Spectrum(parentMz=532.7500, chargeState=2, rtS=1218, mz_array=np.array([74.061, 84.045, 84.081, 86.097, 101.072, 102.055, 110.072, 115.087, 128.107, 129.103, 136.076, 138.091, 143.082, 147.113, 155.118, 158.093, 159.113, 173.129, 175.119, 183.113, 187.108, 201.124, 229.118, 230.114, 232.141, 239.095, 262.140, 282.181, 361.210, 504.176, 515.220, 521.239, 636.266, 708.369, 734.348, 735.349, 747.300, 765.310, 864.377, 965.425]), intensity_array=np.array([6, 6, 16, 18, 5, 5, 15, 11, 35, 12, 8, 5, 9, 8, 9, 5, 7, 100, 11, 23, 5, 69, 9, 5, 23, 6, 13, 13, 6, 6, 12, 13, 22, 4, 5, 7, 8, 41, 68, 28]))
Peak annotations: 147.113 -> y1 +K | 262.140 -> y2 +D | 361.210 -> y3 +V | 521.239 -> y4 +C[+57.0215] | 636.266 -> y5 +D | 765.310 -> y6 +E | 864.377 -> y7 +V | 965.425 -> y8 +T | 201.124 -> b2 +VT | 129.103 -> y1-H2O | 747.300 -> y6-H2O | 183.113 -> b2-H2O | 282.181 -> b3-H2O | 173.129 -> a2 | 229.118 -> VE internal | 504.176 -> VEDC[+57.0215] internal | 74.061 -> Imm-T | 84.045 -> Imm-E-H2O | 84.081 -> Imm-K-NH3 | 102.055 -> Imm-E
Rank 1: VTVEDC[+57.0215]VDK [confident]
Elemental formula: C43H73N11O18S
Precursor mass error: -0.1 ppm
Matched intensity: 70%
Backbone bonds with an ion: 8 of 8
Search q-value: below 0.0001
Source protein: DNA-directed RNA polymerase subunit omega (rpoZ, A1B1V8)
Protein's organism: Paracoccus denitrificans
Measured neutral mass: 1063.485 Da

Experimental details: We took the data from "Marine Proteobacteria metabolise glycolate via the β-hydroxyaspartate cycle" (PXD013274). This sample is of Paracoccus denitrificans PD1222 origin. Conditions of this sample: strain: PD1222; material: cells; time: mid-exponential phase; extract: SDS lysate, tryptic peptides (SP3). The enzyme used for digestion was trypsin. Mass spectrometer used: Q Exactive.